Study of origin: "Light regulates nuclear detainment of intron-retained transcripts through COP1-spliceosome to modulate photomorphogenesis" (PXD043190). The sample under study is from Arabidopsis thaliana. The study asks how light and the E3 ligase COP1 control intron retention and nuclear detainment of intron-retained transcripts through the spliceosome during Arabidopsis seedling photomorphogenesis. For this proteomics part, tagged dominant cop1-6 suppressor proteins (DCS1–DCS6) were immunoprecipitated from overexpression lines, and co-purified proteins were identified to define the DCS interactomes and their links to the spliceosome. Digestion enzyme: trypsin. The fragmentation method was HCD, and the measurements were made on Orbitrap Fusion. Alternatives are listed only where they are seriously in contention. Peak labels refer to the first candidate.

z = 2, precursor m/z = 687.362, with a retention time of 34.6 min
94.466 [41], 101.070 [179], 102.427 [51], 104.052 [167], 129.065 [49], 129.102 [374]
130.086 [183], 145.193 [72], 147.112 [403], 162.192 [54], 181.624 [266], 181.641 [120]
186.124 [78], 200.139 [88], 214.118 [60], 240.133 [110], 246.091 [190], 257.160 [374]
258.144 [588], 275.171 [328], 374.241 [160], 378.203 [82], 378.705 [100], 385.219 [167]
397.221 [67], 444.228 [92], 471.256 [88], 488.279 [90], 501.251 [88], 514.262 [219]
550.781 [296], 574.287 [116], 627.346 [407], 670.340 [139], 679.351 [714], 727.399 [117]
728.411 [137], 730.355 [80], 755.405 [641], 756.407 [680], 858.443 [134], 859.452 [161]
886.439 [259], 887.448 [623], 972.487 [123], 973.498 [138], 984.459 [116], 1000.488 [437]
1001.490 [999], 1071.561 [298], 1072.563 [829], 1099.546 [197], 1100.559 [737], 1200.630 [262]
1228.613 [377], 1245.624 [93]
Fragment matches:
147.112,y1+ +K
275.171,y2+ +Q
374.241,y3+ +V
488.279,y4+ +N
385.219,b3+ +RVE
514.262,b4+ +E
627.346,b5+ +L
755.405,b6+ +Q
378.203,b6++
886.439,b7+ +M
1000.488,b8+ +N
1099.546,b9+ +V
129.102,y1-H2O+
130.086,y1-NH3+
257.160,y2-H2O+
258.144,y2-NH3+
471.256,y4-NH3+
730.355,y6-NH3+
972.487,y8-NH3+
550.781,y9-H2O++
858.443,a7+
1071.561,a9+
186.124,int(NV-CO)
214.118,int(NV)
246.091,int(MN)
101.070,imm. Q
104.052,imm. M
973.498,y8-NH3+ isotope
Shortlist:
#1 RVEELQMNVQK 0.99
Modified residues: none
Molecular formula: C57H100N18O19S
Calculated mass: 1372.7133 Da
Explained intensity: 48%
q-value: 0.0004
Protein match: Small ribosomal subunit protein uS3c (rps3, P56798)
Residues: 91-101
Residues whose order the peaks leave open: R1-E3